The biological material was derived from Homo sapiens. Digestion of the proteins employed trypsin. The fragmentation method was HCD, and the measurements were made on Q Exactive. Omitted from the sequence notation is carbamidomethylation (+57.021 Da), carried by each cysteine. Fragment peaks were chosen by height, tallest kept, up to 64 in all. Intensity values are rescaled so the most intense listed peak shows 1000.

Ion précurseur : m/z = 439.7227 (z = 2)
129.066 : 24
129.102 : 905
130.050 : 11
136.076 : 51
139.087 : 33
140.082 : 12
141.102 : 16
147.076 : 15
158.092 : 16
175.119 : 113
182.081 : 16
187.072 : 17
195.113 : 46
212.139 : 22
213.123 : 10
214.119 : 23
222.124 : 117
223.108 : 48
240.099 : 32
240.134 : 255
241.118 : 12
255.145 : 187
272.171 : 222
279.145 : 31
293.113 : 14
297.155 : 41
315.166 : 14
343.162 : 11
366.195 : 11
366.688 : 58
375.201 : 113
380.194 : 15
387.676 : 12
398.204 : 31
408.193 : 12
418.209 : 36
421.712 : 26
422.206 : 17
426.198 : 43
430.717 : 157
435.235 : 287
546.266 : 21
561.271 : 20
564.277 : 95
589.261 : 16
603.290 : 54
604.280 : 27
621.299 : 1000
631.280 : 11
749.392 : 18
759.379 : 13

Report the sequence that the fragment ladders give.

The precursor appears at m/z 439.7227 with charge 2+; its neutral mass is 877.431 Da.

y series, read from the C-terminus, starting from water plus a proton (19.018):
y1 175.119: +156.101 = R
y2 272.171: +97.052 = P
y3 435.235: +163.064 = Y
y4 564.277: +129.042 = E
y5 621.299: +57.022 = G
y6 749.392: +128.093 = K
Subtracting the last y ion from MH+: 129.05 = E

The assignment is EKGEYPR, and calculation gives its mass as 877.429 Da.

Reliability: almost certain, 99%
Ion assignments: 175.12 = y1, 272.17 = y2, 435.24 = y3, 564.28 = y4, 621.30 = y5, 749.39 = y6, 375.20 = y6²⁺, 315.17 = b3, 158.09 = y1-NH3, 255.15 = y2-NH3, 418.21 = y3-NH3, 546.27 = y4-H2O, 603.29 = y5-H2O, 366.20 = y6-H2O²⁺, 366.69 = y6-NH3²⁺, 240.13 = b2-H2O, 241.12 = b2-NH3, 297.16 = b3-H2O, 426.20 = b4-H2O, 589.26 = b5-H2O, 430.72 = prec-H2O²⁺, 187.07 = internal GE, 293.11 = internal EY, 136.08 = immonium Y